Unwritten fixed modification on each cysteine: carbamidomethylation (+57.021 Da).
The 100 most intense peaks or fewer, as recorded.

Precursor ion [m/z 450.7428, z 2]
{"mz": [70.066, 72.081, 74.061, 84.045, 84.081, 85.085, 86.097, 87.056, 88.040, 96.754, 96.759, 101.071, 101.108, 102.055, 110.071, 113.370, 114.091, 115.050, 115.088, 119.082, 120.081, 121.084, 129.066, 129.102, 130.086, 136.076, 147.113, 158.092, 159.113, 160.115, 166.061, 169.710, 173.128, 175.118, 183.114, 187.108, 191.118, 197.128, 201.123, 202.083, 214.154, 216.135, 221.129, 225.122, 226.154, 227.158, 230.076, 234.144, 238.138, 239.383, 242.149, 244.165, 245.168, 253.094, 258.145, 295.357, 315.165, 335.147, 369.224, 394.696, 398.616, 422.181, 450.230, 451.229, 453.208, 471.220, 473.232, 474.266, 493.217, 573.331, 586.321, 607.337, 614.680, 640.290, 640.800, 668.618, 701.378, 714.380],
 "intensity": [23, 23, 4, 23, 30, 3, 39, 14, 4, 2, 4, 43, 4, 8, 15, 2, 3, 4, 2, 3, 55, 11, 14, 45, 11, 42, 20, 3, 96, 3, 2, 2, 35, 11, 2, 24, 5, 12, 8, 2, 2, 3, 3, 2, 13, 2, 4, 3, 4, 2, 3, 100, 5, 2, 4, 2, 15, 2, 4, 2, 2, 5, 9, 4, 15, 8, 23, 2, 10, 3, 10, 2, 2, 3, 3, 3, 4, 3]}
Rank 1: SVQIGGDPK
Confidence: secure
Modified residues: none
Precursor error: -0.2 ppm
Intensity explained: 63%
From protein: Uncharacterized protein (TRIADDRAFT_57716, B3S079)
Protein positions: 26-34
Stretches of unproven order: S1-V2, G5-D7
Assigned peaks: 244.165 y2 | 159.113 a2 | 129.102 y1-18 | 101.071 imm Q | 86.097 imm L/I | 84.081 imm K-17 | 187.108 b2 | 473.232 y5 | 70.066 imm P | 84.045 imm Q-17 | 72.081 imm V | 147.113 y1 | 315.165 b3 | 87.056 int(GG-28) | 226.154 y2-18 | 130.086 y1-17 | 586.321 y6 | 245.168 y2 iso1 | 101.108 imm K | 88.040 imm D | 115.050 int(GG) | 230.076 int(GGD) | 640.290 b7-17 | 714.380 y7 | 160.115 a2 iso1 | 242.149 int(QI) | 85.085 imm K-17 iso1 | 214.154 int(QI-28) | 227.158 y2-18 iso1

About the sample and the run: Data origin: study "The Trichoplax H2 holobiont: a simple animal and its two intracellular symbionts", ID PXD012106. Derived from Trichoplax sp. H2. Conditions of this sample: material: whole animals. Proteins were digested with trypsin. Fragment spectra were generated by HCD and measured on Q Exactive.